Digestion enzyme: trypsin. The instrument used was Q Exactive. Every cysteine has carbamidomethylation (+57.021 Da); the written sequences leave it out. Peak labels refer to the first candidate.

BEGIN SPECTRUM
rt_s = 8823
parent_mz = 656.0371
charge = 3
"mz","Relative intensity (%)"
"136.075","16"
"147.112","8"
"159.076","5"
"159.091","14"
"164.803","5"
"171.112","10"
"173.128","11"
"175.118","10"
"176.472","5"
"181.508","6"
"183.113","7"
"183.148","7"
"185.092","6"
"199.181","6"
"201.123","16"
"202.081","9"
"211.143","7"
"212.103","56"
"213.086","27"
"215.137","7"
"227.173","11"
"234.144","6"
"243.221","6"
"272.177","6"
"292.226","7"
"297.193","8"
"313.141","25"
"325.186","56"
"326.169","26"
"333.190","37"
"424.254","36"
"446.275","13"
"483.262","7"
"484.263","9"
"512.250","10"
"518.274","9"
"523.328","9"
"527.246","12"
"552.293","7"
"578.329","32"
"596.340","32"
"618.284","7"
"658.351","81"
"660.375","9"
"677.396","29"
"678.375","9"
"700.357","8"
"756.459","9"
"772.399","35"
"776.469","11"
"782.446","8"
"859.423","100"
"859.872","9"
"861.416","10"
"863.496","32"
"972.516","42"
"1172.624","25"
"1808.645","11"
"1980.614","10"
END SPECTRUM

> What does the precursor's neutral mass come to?
1965.089 Da, i.e. (m/z − 1.00728) × 3.

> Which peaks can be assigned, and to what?
y1 +K at 147.112 | y2 +W at 333.190 | y3 +L at 446.275 | y5 +PD at 658.351 | y6 +N at 772.399 | y7 +S at 859.423 | y8 +I at 972.516 | y10 +SI at 1172.624 | b2 +LG at 171.112 | b5 +TPN at 483.262 | b6 +I at 596.340 | b6-H2O at 578.329 | b7-H2O at 677.396 | b7-NH3 at 678.375 | b8-H2O at 776.469 | b9-H2O at 863.496 | int. GT at 159.076 | int. SI-CO at 173.128 | int. SI-H2O at 183.113 | int. PD-CO at 185.092 | int. II-CO at 199.181 | int. SI at 201.123 | int. SN at 202.081 | int. PN at 212.103 | int. PD at 213.086 | int. II at 227.173 | int. PNI at 325.186 | int. PDL at 326.169 | int. PNIV at 424.254 | int. PDLW at 512.250 | W immonium at 159.091

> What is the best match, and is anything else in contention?
LGTPNIVVSIISNPDLWK
How sure: 99%